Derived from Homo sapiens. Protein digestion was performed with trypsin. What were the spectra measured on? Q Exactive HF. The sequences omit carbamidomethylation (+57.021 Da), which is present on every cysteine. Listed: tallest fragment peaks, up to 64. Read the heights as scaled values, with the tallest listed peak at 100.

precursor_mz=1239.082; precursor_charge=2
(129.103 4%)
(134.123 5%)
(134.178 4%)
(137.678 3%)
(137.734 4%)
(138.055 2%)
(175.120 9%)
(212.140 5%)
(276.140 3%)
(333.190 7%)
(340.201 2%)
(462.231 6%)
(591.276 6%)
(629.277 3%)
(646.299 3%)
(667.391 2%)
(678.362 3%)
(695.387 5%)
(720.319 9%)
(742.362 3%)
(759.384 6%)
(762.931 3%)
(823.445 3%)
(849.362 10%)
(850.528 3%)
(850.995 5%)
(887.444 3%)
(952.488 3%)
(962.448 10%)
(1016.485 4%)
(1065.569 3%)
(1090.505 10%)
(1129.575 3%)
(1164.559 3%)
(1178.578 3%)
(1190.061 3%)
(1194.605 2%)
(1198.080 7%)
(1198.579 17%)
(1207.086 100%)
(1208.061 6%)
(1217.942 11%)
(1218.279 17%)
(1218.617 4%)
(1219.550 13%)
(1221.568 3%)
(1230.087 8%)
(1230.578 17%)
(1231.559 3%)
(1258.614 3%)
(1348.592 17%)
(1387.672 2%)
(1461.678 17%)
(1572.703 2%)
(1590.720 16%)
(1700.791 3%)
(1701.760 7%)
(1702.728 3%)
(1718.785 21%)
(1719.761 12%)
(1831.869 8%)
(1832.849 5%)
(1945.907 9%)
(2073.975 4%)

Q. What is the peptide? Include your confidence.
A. KM[Oxidation]QQNIQELEEQLEEEESAR
Confidence in the match: 99%

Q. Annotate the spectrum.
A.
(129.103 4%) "n/a"
(134.123 5%) "n/a"
(134.178 4%) "n/a"
(137.678 3%) "n/a"
(137.734 4%) "n/a"
(138.055 2%) "n/a"
(175.120 9%) "y1"
(212.140 5%) "b2-CH4SO"
(276.140 3%) "b2"
(333.190 7%) "y3"
(340.201 2%) "b3-CH4SO"
(462.231 6%) "y4"
(591.276 6%) "y5"
(629.277 3%) "b5-NH3"
(646.299 3%) "b5"
(667.391 2%) "n/a"
(678.362 3%) "n/a"
(695.387 5%) "b6-CH4SO"
(720.319 9%) "y6"
(742.362 3%) "b6-NH3"
(759.384 6%) "b6"
(762.931 3%) "n/a"
(823.445 3%) "b7-CH4SO"
(849.362 10%) "y7"
(850.528 3%) "n/a"
(850.995 5%) "n/a"
(887.444 3%) "b7"
(952.488 3%) "b8-CH4SO"
(962.448 10%) "y8"
(1016.485 4%) "b8"
(1065.569 3%) "b9-CH4SO"
(1090.505 10%) "y9"
(1129.575 3%) "b9"
(1164.559 3%) "n/a"
(1178.578 3%) "n/a"
(1190.061 3%) "n/a"
(1194.605 2%) "n/a"
(1198.080 7%) "n/a"
(1198.579 17%) "n/a"
(1207.086 100%) "p-CH4SO++"
(1208.061 6%) "n/a"
(1217.942 11%) "n/a"
(1218.279 17%) "n/a"
(1218.617 4%) "n/a"
(1219.550 13%) "y10"
(1221.568 3%) "n/a"
(1230.087 8%) "p-H2O++"
(1230.578 17%) "p-NH3++"
(1231.559 3%) "n/a"
(1258.614 3%) "b10"
(1348.592 17%) "y11"
(1387.672 2%) "n/a"
(1461.678 17%) "y12"
(1572.703 2%) "y13-H2O"
(1590.720 16%) "y13"
(1700.791 3%) "n/a"
(1701.760 7%) "y14-NH3"
(1702.728 3%) "n/a"
(1718.785 21%) "y14"
(1719.761 12%) "n/a"
(1831.869 8%) "y15"
(1832.849 5%) "n/a"
(1945.907 9%) "y16"
(2073.975 4%) "y17"